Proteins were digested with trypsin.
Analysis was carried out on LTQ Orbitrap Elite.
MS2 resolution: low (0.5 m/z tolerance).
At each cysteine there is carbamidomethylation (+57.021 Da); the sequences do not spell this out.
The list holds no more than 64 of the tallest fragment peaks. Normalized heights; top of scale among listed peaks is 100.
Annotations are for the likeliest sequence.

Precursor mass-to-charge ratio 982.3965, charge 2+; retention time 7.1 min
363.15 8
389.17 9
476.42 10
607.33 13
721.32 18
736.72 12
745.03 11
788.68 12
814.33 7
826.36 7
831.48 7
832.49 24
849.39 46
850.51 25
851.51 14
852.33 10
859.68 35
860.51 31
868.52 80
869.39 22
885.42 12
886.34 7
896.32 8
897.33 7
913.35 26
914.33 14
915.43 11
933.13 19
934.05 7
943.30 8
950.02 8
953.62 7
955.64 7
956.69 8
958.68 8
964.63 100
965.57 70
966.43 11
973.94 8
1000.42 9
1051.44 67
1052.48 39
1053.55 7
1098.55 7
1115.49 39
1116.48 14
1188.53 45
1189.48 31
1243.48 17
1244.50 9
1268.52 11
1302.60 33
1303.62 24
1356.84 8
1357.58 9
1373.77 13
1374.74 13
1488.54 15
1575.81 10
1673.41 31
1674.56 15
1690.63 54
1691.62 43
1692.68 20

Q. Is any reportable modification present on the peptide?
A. Negative.

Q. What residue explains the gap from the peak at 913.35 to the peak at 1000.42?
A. Subtraction gives 87.07, which matches the residue mass of serine (S) (87.03).

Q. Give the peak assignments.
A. 389.17 = b3 or y3, 607.33 = y5, 721.32 = y6, 745.03 = y13^2+ or b13^2+, 788.68 = y14^2+ or b14^2+, 831.48 = y7-18, 849.39 = y7, 850.51 = y7 isotope, 868.52 = y15^2+, 896.32 = b8-17, 913.35 = b8, 914.33 = b8 isotope, 933.13 = y16^2+, 964.63 = y8, 965.57 = y8 isotope, 1000.42 = b9, 1051.44 = y9, 1052.48 = y9 isotope, 1098.55 = b10-17, 1115.49 = b10, 1116.48 = b10 isotope, 1188.53 = y10, 1189.48 = y10 isotope, 1243.48 = b11, 1244.50 = b11 isotope, 1302.60 = y11, 1303.62 = y11 isotope, 1357.58 = b12, 1373.77 = y12, 1374.74 = y12 isotope, 1488.54 = b13 or y13, 1575.81 = y14, 1690.63 = b15, 1691.62 = b15 isotope

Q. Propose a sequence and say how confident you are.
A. VECSDANHSDQNMSDVR, 99%

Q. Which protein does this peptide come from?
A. DNA repair protein, putative (Tb11.01.0530, Q384L8), residues 154 to 170.

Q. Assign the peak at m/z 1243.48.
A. The ion observed at m/z 1243.48 is b11. It represents the first 11 residues (VECSDANHSDQ), charge 1+.